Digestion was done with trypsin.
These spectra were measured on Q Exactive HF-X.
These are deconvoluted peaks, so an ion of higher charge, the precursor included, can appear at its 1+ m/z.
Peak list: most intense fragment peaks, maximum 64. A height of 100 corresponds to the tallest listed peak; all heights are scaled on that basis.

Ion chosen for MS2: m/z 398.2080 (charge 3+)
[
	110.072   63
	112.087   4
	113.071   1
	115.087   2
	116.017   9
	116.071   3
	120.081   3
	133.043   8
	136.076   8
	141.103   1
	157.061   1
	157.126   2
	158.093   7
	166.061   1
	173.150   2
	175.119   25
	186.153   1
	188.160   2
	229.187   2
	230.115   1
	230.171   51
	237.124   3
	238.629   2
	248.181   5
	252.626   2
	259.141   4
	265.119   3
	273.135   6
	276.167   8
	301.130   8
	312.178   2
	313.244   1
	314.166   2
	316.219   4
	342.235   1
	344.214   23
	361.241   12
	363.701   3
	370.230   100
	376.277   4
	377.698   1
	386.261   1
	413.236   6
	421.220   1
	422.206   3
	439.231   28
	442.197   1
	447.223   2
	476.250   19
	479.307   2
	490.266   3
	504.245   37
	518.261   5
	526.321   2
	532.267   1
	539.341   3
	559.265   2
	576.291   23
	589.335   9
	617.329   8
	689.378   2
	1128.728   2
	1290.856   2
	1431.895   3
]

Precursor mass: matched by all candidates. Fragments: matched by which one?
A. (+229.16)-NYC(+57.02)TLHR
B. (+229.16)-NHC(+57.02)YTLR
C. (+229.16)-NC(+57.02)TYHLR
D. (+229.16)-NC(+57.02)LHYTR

Option D. Totals of matched b and y ions: 3 for A, 2 for B, 4 for C and 9 for D.

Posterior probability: 0.99
Fragment assignments: Imm-H 110.072; Imm-R-NH3 112.087; Imm-C(cam) 133.043; Imm-Y 136.076; y1-NH3+ 158.093; y1+ 175.119; intact tag 230.171; int. YT-CO 237.124; y2-NH3+ 259.141; int. YT 265.119; int. HY-CO 273.135; y2+ 276.167; int. HY 301.130; a1+ 316.219; b1+ 344.214; b4++ 377.698; y3-H2O+ 421.220; y3-NH3+ 422.206; y3+ 439.231; a2+ 476.250; b2+ 504.245; y4-NH3+ 559.265; y4+ 576.291; a3+ 589.335; b3+ 617.329; y5+ 689.378